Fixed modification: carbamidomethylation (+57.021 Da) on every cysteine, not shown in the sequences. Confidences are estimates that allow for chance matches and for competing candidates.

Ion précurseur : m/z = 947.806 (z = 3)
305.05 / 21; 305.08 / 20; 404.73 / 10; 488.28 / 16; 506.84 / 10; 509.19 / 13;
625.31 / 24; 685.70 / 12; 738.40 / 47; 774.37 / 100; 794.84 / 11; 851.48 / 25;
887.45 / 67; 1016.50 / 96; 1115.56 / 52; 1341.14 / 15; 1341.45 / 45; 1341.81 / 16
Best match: APVVEEIITSGSGTAENAVELGNDEIAR
Confidence: highly likely
Other contenders: nothing close
Modifications: none | Elemental formula: C119H197N33O47 | Intensity explained: 71% | Bond coverage: 8 of 27 | Order not shown by the fragments: A1-E6, T9-A18, G22-D24, E25-R28
Peak labels:
305.05 / 21 "none"; 305.08 / 20 "none"; 404.73 / 10 "none"; 488.28 / 16 "y4"; 506.84 / 10 "none"; 509.19 / 13 "none";
625.31 / 24 "b6"; 685.70 / 12 "none"; 738.40 / 47 "b7"; 774.37 / 100 "y7"; 794.84 / 11 "none"; 851.48 / 25 "b8";
887.45 / 67 "y8"; 1016.50 / 96 "y9"; 1115.56 / 52 "y10"; 1341.14 / 15 "none"; 1341.45 / 45 "none"; 1341.81 / 16 "none"

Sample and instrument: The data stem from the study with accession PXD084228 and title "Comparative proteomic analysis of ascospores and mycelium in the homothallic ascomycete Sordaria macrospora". The biological source of the sample is Sordaria macrospora. Experimental condition: genotype: wild type; medium: SWG medium. Digestion enzyme: trypsin. The instrument in this experiment was Q Exactive HF; ions were fragmented by HCD.